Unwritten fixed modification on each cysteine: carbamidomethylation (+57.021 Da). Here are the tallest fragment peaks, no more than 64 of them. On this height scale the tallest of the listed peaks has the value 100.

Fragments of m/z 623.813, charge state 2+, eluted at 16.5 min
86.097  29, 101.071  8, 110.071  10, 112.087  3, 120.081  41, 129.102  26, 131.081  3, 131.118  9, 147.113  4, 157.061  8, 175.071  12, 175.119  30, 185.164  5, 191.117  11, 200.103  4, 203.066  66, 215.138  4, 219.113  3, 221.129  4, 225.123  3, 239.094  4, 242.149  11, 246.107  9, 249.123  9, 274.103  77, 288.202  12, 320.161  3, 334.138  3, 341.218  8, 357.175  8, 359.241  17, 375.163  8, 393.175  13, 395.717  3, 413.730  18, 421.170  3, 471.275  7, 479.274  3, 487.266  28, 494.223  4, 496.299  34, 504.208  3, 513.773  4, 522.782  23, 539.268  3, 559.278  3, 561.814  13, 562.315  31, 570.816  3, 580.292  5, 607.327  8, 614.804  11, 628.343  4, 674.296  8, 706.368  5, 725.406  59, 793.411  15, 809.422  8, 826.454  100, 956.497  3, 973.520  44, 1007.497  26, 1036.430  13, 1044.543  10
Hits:
1) SDAFTTQHALR (99%)
PTMs: none
Intensity explained: 74%
Backbone bonds with an ion: 9 of 10
Protein: Chromosome-associated kinesin KIF4A (KIF4A, O95239)
Position in protein: 508-518
Order not shown by the fragments: T6-Q7
Peaks accounted for:
86.097  29 = imm(L/I), 101.071  8 = imm(Q), 110.071  10 = imm(H), 112.087  3 = imm(R-NH3), 120.081  41 = imm(F), 129.102  26 = n/a, 131.081  3 = n/a, 131.118  9 = n/a, 147.113  4 = n/a, 157.061  8 = n/a, 175.071  12 = a(2), 175.119  30 = y(1), 185.164  5 = n/a, 191.117  11 = int. AF-CO, 200.103  4 = n/a, 203.066  66 = b(2), 215.138  4 = n/a, 219.113  3 = int. AF, 221.129  4 = int. FT-CO, 225.123  3 = n/a, 239.094  4 = n/a, 242.149  11 = n/a, 246.107  9 = a(3), 249.123  9 = int. FT, 274.103  77 = b(3), 288.202  12 = y(2), 320.161  3 = int. AFT, 334.138  3 = int. DAF, 341.218  8 = n/a, 357.175  8 = n/a, 359.241  17 = y(3), 375.163  8 = n/a, 393.175  13 = a(4), 395.717  3 = n/a, 413.730  18 = y(7) 2+, 421.170  3 = b(4), 471.275  7 = n/a, 479.274  3 = y(4)-NH3, 487.266  28 = y(8) 2+, 494.223  4 = n/a, 496.299  34 = y(4), 504.208  3 = b(5)-H2O, 513.773  4 = y(9)-H2O 2+, 522.782  23 = y(9) 2+, 539.268  3 = n/a, 559.278  3 = n/a, 561.814  13 = n/a, 562.315  31 = n/a, 570.816  3 = n/a, 580.292  5 = y(10) 2+, 607.327  8 = y(5)-NH3, 614.804  11 = prec-H2O 2+, 628.343  4 = n/a, 674.296  8 = n/a, 706.368  5 = n/a, 725.406  59 = y(6), 793.411  15 = n/a, 809.422  8 = y(7)-NH3, 826.454  100 = y(7), 956.497  3 = y(8)-NH3, 973.520  44 = y(8), 1007.497  26 = n/a, 1036.430  13 = n/a, 1044.543  10 = n/a

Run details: The biological source of the sample is Homo sapiens. Sample conditions: run type: fraction series; strain: Hep3B; material: cells; health: hepatocellular carcinoma; method: Q Exactive, data-dependent LC-MS/MS; fraction: fraction 1. Fragmentation | HCD.